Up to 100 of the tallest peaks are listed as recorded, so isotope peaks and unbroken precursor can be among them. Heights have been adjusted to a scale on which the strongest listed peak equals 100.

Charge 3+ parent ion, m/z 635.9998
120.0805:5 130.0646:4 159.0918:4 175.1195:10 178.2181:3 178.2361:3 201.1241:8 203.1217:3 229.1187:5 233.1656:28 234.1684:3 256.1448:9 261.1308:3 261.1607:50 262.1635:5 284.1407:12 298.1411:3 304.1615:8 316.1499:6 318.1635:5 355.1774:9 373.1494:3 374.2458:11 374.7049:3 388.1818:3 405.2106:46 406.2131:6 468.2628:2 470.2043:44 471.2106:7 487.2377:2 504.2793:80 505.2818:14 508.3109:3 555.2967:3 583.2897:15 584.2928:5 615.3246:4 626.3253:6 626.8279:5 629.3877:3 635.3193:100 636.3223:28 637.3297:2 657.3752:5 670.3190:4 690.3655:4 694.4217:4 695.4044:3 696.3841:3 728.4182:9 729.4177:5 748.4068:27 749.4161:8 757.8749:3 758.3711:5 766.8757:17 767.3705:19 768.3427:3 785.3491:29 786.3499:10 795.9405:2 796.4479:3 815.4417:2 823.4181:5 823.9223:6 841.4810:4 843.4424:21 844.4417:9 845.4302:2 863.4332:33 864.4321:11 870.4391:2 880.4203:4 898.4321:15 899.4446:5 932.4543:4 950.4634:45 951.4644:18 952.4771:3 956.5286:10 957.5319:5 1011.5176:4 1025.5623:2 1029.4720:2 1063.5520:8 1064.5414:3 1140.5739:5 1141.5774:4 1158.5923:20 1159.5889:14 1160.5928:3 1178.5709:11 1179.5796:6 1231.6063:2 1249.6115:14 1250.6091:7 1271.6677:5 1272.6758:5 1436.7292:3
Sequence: IFLPWADLSDLMVTER
Probability: 99%
Mods: none | Molecular formula: C88H136N20O25S | Calculated monoisotopic mass: 1904.9706 Da | Mass error: +3.6 ppm | Share of listed intensity explained: 74% | Bond coverage: 13 of 15 | Measured neutral mass: 1904.978 Da | Residues whose order the peaks leave open: I1-F2, P4-W5
Assigned peaks:
- y1, 175.1195
- y2, 304.1615
- y3, 405.2106
- y4, 504.2793
- y5 2+, 318.1635
- y6, 748.4068
- y6 2+, 374.7049
- y7, 863.4332
- y8, 950.4634
- y9, 1063.5520
- y10, 1178.5709
- y11, 1249.6115
- y13 2+, 766.8757
- y14 2+, 823.4181
- b2, 261.1607
- b3, 374.2458
- b5, 657.3752
- b6, 728.4182
- b7, 843.4424
- b8, 956.5286
- b10, 1158.5923
- b11, 1271.6677
- y3-NH3, 388.1818
- y7-H2O, 845.4302
- y8-H2O, 932.4543
- y11-H2O, 1231.6063
- y13-H2O 2+, 757.8749
- y13-NH3 2+, 758.3711
- b10-H2O, 1140.5739
- a2, 233.1656
- a7, 815.4417
- int(LS), 201.1241
- int(DL), 229.1187
- int(PW-CO), 256.1448
- int(PW), 284.1407
- int(DLS-H2O), 298.1411
- int(DLS), 316.1499
- int(PWA), 355.1774
- int(WAD), 373.1494
- int(LPWA), 468.2628
- int(PWAD), 470.2043
- int(PWADL), 583.2897
- int(PWADLS), 670.3190
- imm. F, 120.0805
- imm. W, 159.0918
- a2 13C, 234.1684
- b2 13C, 262.1635
- y3 13C, 406.2131
- int(PWAD) 13C, 471.2106
- y4 13C, 505.2818
- int(PWADL) 13C, 584.2928
- b6 13C, 729.4177
- y6 13C, 749.4161
- y13 2+ 13C, 767.3705
- y14 2+ 13C, 823.9223
- b7 13C, 844.4417
- y7 13C, 864.4321
- y8 13C, 951.4644
- b8 13C, 957.5319
- b10-H2O 13C, 1141.5774
- b10 13C, 1159.5889
- b10 13C2, 1160.5928
- y10 13C, 1179.5796
- y11 13C, 1250.6091
- b11 13C, 1272.6758

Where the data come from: Peptides were produced with trypsin as the protease. MS instrument: Orbitrap Fusion Lumos | fragmentation: HCD.